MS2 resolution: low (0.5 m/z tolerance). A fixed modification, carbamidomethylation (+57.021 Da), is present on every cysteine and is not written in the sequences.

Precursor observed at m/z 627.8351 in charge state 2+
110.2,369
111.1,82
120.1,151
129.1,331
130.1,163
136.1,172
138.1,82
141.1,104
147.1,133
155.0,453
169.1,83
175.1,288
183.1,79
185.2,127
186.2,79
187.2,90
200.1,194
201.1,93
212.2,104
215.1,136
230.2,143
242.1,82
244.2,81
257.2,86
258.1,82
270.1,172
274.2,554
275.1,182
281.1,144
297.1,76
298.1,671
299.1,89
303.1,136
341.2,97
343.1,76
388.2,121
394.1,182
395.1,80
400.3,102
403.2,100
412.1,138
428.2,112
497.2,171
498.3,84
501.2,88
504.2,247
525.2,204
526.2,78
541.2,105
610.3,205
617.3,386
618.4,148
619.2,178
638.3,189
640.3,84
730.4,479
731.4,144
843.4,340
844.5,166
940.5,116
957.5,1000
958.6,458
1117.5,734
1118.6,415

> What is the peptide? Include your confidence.
HCNLLLTEVR - 0.99

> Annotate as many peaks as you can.
mz,ion
175.1,y1
257.2,y2-NH3
270.1,a2
274.2,y2
298.1,b2
394.1,b3-H2O
403.2,y3
412.1,b3
497.2,a4
504.2,y4
525.2,b4
526.2,b4 isotope
610.3,a5
617.3,y5
618.4,y5 isotope
638.3,b5
730.4,y6
731.4,y6 isotope
843.4,y7
844.5,y7 isotope
940.5,y8-NH3
957.5,y8
958.6,y8 isotope
1117.5,y9
1118.6,y9 isotope

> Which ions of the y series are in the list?
y1, y2, y3, y4, y5, y6, y7, y8 and y9.